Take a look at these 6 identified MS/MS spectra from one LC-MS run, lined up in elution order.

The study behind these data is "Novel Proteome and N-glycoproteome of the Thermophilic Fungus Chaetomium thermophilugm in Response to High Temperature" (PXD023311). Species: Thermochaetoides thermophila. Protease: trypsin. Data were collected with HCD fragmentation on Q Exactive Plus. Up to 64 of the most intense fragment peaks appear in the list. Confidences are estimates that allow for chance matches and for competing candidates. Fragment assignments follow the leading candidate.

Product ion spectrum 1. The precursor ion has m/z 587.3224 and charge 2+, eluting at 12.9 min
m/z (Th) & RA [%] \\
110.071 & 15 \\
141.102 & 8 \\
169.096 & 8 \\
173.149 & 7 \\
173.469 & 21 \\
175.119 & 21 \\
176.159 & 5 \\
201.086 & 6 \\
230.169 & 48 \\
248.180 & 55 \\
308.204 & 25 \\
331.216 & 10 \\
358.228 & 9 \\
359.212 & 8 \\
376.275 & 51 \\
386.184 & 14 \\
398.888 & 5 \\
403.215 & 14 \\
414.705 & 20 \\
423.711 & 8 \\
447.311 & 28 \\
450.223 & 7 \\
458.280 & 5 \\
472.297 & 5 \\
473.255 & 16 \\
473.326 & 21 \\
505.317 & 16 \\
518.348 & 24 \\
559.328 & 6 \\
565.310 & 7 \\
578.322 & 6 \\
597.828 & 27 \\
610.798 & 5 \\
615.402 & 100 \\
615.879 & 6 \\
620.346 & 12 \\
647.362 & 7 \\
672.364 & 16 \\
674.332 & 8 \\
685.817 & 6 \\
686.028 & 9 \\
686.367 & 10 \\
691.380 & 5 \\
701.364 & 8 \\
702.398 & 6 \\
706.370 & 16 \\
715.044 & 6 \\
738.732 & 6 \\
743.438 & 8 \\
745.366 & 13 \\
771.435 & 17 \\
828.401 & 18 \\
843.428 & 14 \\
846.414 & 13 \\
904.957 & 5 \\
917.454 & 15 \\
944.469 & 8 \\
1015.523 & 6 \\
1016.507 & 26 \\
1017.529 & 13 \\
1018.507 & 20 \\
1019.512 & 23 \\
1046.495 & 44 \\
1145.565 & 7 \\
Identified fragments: 110.071 imm. H | 175.119 y1 | 230.169 tag ion | 331.216 b1 | 386.184 y3-NH3 | 403.215 y3 | 578.322 parent-H2O++ | 672.364 b4 | 706.370 y6 | 743.438 a5 | 771.435 b5 | 843.428 y7
Peptide call: (tmt)-THGFVPMR
Confidence in the match: good
Also possible: -

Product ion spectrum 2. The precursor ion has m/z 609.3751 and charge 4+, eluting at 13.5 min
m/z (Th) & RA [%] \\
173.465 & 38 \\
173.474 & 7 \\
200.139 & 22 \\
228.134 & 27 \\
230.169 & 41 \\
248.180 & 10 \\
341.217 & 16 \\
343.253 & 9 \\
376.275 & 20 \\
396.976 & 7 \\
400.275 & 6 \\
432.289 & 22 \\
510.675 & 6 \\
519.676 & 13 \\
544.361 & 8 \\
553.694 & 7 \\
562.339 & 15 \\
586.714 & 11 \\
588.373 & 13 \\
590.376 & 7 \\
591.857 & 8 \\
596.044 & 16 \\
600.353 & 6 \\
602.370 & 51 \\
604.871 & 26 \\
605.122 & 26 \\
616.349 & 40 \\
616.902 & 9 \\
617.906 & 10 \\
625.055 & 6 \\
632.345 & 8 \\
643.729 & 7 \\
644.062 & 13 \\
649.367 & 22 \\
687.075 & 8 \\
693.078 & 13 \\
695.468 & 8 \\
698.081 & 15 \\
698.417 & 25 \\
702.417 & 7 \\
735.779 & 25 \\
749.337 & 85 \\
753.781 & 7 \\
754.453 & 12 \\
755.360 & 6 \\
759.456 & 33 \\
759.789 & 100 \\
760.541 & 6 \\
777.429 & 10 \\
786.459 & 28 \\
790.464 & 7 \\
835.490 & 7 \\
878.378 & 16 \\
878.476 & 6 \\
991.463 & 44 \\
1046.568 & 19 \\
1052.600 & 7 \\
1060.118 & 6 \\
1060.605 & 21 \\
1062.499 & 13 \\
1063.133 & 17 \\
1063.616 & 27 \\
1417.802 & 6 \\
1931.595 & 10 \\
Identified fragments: 230.169 tag ion | 343.253 b1 | 376.275 y1 | 432.289 b3++ | 519.676 b8+++ | 562.339 y3 | 596.044 b10+++ | 604.871 parent-H2O++++ | 605.122 parent-NH3++++ | 625.055 b11+++ | 632.345 y4-NH3 | 643.729 y12+++ | 644.062 b12+++ | 649.367 y4 | 687.075 b13+++ | 698.081 y13+++ | 698.417 y13+++ isotope | 702.417 y9++ | 777.429 y5 | 786.459 y11++ | 878.476 y6 | 1046.568 y8
Peptide call: (tmt)-IYK(tmt)PAK(tmt)PATQSGEK(tmt)
Confidence in the match: firm
Also possible: -

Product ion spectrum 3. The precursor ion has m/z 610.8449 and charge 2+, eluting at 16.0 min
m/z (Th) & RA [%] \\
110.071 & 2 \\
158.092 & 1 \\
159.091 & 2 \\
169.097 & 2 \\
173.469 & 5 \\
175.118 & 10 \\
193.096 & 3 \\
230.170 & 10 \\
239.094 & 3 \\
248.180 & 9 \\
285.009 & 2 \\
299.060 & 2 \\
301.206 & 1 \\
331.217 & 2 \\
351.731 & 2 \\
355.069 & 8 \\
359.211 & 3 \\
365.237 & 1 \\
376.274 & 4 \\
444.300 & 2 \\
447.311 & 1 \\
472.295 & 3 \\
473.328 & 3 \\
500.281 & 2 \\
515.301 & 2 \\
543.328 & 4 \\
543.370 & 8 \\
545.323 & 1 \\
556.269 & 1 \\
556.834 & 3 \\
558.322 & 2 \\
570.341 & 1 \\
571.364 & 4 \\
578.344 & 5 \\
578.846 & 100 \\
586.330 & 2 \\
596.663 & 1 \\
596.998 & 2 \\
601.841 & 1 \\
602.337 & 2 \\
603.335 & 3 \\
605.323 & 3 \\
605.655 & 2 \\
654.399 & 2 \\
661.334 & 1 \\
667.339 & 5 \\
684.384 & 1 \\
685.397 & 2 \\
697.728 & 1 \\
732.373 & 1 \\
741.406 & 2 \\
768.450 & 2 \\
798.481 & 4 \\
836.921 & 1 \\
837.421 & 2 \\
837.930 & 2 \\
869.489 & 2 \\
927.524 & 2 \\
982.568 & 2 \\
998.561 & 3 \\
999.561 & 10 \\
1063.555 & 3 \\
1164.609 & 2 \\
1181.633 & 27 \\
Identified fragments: 158.092 y1-NH3 | 175.118 y1 | 230.170 tag ion | 331.217 a1 | 359.211 b1 | 444.300 a2 | 472.295 b2 | 543.370 a3 | 571.364 b3 | 578.846 parent-CH4SO++ | 586.330 y5-CH4SO | 601.841 parent-H2O++ | 602.337 parent-NH3++ | 654.399 b4-CH4SO | 685.397 y6-CH4SO | 732.373 y6-NH3 | 768.450 b5-CH4SO | 798.481 y7-CH4SO | 869.489 b6-CH4SO
Peptide call: (tmt)-ELVM(ox)NTLR
Confidence in the match: good
Also possible: -

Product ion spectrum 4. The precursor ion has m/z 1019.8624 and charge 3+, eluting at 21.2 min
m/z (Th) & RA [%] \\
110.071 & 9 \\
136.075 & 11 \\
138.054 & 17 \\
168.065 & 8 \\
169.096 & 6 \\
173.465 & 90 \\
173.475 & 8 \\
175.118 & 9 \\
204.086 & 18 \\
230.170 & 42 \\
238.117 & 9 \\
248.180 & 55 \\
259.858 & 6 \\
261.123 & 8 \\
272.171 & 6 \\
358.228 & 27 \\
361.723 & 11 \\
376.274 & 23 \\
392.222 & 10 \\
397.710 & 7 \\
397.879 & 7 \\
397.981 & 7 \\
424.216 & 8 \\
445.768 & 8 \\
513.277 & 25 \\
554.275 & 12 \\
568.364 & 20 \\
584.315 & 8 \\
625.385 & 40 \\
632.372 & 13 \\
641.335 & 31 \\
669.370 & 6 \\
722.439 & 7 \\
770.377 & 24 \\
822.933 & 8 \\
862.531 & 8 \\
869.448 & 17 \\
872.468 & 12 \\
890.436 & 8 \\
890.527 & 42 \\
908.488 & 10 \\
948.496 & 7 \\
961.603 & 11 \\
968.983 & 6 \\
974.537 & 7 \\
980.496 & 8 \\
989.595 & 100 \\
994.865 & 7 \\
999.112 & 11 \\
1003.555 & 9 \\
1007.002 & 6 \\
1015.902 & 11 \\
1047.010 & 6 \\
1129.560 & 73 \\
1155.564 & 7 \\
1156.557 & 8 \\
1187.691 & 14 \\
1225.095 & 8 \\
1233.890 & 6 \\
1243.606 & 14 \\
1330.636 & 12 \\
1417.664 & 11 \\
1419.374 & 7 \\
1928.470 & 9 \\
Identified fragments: 136.075 imm. Y | 169.096 PA internal | 175.118 y1 | 230.170 tag ion | 261.123 PY internal | 272.171 y2 | 358.228 b1 | 424.216 PTGPA internal | 513.277 y5 | 568.364 b3 | 584.315 y6 | 625.385 b4 | 641.335 y7 | 722.439 b5 | 770.377 y8 | 862.531 a7 | 869.448 y9 | 890.527 b7 | 961.603 a8 | 989.595 b8 | 1129.560 y11 | 1187.691 b10 | 1243.606 y12 | 1330.636 y13 | 1417.664 y14
Peptide call: (tmt)-QPLGPPAVPTGPANNSSNPYVEGAPSGPR
Confidence in the match: good
Also possible: -

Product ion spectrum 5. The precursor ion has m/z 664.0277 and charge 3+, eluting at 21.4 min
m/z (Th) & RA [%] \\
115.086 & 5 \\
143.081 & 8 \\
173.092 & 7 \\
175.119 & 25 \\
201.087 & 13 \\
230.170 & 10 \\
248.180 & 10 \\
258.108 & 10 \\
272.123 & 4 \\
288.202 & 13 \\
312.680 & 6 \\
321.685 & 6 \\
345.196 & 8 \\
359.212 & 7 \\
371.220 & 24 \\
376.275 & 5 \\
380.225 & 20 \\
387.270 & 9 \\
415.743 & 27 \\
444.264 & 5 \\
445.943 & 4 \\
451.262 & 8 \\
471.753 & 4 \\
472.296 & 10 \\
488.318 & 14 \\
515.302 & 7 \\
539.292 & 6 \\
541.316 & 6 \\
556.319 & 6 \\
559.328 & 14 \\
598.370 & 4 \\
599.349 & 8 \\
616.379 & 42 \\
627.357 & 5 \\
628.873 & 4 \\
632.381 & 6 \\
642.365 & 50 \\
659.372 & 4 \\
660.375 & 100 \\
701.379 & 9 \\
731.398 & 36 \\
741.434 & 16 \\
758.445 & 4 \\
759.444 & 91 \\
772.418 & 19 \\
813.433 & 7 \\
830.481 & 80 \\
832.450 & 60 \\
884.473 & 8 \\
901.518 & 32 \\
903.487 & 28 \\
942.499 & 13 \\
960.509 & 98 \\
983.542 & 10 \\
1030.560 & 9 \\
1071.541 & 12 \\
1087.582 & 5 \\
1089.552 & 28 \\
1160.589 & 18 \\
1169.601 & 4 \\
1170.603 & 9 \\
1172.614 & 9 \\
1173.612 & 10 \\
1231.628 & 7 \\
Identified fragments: 115.086 AA-CO internal | 143.081 AA internal | 173.092 AT internal | 175.119 y1 | 201.087 AE internal | 230.170 tag ion | 258.108 AEG internal | 272.123 AAE internal | 288.202 y2 | 359.212 b1 | 387.270 y3 | 471.753 y9-H2O++ | 472.296 b2 | 488.318 y4 | 541.316 b3-H2O | 559.328 b3 | 598.370 y5-H2O | 599.349 y5-NH3 | 616.379 y5 | 632.381 a4 | 642.365 b4-H2O | 660.375 b4 | 731.398 y6 | 741.434 b5-H2O | 759.444 b5 | 830.481 b6 | 832.450 y7 | 901.518 b7 | 903.487 y8 | 942.499 y9-H2O | 960.509 y9 | 1030.560 b8 | 1071.541 y10-H2O | 1087.582 b9 | 1089.552 y10 | 1160.589 y11 | 1231.628 y12
Peptide call: (tmt)-ELSTVAAEGATDQTVLR
Confidence in the match: firm
Also possible: -

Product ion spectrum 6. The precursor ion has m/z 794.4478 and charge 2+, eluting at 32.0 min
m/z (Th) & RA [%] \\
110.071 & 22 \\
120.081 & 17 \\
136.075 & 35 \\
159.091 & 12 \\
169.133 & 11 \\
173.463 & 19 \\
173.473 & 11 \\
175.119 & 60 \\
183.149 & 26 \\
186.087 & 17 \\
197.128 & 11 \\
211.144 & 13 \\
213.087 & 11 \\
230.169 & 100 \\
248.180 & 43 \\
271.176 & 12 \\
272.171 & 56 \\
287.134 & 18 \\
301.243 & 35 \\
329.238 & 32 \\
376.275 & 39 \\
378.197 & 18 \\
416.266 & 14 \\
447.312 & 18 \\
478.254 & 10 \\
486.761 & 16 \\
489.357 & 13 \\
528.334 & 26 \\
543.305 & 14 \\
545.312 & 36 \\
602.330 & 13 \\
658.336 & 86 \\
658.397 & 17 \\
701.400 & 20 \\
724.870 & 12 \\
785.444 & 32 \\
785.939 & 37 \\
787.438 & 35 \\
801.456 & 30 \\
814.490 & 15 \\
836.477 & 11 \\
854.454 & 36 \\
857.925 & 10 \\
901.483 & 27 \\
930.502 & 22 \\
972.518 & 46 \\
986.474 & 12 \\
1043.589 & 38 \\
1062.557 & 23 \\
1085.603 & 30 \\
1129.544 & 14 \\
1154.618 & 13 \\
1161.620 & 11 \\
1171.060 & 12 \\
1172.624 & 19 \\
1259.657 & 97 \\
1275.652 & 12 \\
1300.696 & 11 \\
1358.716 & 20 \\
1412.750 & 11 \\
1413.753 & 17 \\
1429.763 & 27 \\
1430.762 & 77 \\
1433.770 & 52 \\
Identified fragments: 175.119 y1 | 230.169 tag ion | 271.176 y2-NH3 | 301.243 a1 | 329.238 b1 | 416.266 b2 | 545.312 b3 | 658.397 b4 | 785.444 parent-H2O++ | 785.939 parent-NH3++ | 787.438 b5 | 801.456 y7 | 901.483 b6 | 930.502 y8 | 972.518 b7 | 1043.589 y9 | 1085.603 b8 | 1154.618 b9-H2O | 1172.624 b9 | 1259.657 y11 | 1300.696 b10
Peptide call: (tmt)-VSELENALSQIR
Confidence in the match: firm
Also possible: -